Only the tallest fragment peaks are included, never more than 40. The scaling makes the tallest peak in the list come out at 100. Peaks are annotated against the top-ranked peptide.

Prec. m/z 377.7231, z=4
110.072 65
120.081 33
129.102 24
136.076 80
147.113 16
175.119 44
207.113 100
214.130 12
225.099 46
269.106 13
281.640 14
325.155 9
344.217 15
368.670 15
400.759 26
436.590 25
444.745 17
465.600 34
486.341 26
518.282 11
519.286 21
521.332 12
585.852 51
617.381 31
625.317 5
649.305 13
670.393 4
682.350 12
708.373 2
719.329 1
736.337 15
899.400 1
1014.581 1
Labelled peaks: y1 +R 175.119, y5 2+ 344.217, y6 2+ +L 400.759, y8 2+ +QL 521.332, y9 2+ +E 585.852, y10 3+ +H 436.590, y11 3+ +S 465.600, b6 708.373, imm(H) 110.072
Peptide: LSHEQLLEVKRR, 0.99
Chemical formula: C65H114N22O19
Calculated mass: 1506.8631 Da
Error: +0.2 ppm
Backbone bonds with an ion: 7 of 11
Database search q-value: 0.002
Organism: Mus musculus
Order taken from the database: Q5-L6, E8-R11

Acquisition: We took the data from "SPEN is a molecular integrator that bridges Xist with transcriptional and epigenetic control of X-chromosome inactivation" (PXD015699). Taxonomy: Mus musculus. Cleaved with trypsin. These are HCD spectra acquired on Q Exactive HF-X.